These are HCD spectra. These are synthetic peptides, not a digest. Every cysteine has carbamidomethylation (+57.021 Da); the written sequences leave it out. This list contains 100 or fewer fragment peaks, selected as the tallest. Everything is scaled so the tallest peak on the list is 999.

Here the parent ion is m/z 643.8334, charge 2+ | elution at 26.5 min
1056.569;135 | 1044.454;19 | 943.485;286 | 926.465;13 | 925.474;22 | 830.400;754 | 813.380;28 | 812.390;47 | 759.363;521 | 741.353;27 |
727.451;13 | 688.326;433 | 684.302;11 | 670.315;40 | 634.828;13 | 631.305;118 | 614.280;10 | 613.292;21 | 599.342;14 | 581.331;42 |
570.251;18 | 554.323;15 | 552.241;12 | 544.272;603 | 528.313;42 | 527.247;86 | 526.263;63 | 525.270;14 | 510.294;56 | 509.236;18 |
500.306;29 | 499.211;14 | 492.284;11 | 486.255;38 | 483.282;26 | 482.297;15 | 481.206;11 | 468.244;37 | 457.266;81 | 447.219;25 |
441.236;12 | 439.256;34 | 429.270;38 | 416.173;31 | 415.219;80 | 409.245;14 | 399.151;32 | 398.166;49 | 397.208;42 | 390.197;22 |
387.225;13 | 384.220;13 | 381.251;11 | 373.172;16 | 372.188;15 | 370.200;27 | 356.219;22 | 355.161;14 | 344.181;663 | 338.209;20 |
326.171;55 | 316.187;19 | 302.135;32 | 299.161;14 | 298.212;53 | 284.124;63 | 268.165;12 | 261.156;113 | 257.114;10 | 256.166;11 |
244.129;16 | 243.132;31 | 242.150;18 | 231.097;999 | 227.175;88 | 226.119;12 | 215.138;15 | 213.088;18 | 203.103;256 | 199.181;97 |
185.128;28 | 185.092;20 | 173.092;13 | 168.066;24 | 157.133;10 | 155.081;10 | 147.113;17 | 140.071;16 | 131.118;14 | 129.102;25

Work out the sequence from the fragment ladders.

From precursor m/z 643.8334 and charge 2+, the neutral mass comes to 1285.652 Da.

Start at 19.018 (water plus a proton) and follow the y series from the C-terminus:
y1 147.113: +128.095 = K
y2 261.156: +114.043 = N
y3 390.197: +129.041 = E
y4 447.219: +57.022 = G
y5 544.272: +97.053 = P
y6 631.305: +87.033 = S
y7 688.326: +57.021 = G
y8 759.363: +71.037 = A
y9 830.400: +71.037 = A
y10 943.485: +113.085 = L/I
y11 1056.569: +113.084 = L/I
Spacing between the final y ion and MH+: 230.09 = possibly E + T, or M + V (order not shown)

b ladder (N-terminus first), start = proton (1.007):
b2 231.097: +230.090 = possibly E + T, or M + V (order not shown)
b3 344.181: +113.084 = L/I
b4 457.266: +113.085 = L/I
b6 599.342: +142.076 = a mass that would fit A + A

What the steps support is <230.090>LLAAGSPGENK; they leave the rest open. Each L may be isoleucine.

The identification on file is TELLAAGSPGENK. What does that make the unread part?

TE accounts for the 230.090 gap (calc. 230.090).
Total: 1285.651 Da calculated, 1285.652 Da from the precursor.

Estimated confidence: 0.99
Fragment matches:
- y(1)-H2O, 129.102
- y(1), 147.113
- internal PG, 155.081
- internal LA-CO, 157.133
- internal SP, 185.092
- internal LA, 185.128
- internal LL-CO, 199.181
- a(2), 203.103
- b(2)-H2O, 213.088
- internal EL-CO, 215.138
- internal LL, 227.175
- b(2), 231.097
- internal EL, 243.132
- y(2)-NH3, 244.129
- internal LAA, 256.166
- y(2), 261.156
- internal PGE, 284.124
- internal LLA, 298.212
- a(3), 316.187
- b(3)-H2O, 326.171
- internal ELL-H2O, 338.209
- b(3), 344.181
- internal ELL, 356.219
- y(3)-H2O, 372.188
- y(3)-NH3, 373.172
- y(3), 390.197
- internal PGEN, 398.166
- a(4), 429.270
- b(4)-H2O, 439.256
- y(4), 447.219
- b(4), 457.266
- b(5)-H2O, 510.294
- y(5)-H2O, 526.263
- y(5)-NH3, 527.247
- y(5), 544.272
- b(6)-H2O, 581.331
- b(6), 599.342
- y(6)-H2O, 613.292
- y(6)-NH3, 614.280
- y(6), 631.305
- prec-H2O++, 634.828
- y(7)-H2O, 670.315
- y(7), 688.326
- y(8)-H2O, 741.353
- y(8), 759.363
- y(9)-H2O, 812.390
- y(9)-NH3, 813.380
- y(9), 830.400
- y(10)-H2O, 925.474
- y(10)-NH3, 926.465
- y(10), 943.485
- y(11), 1056.569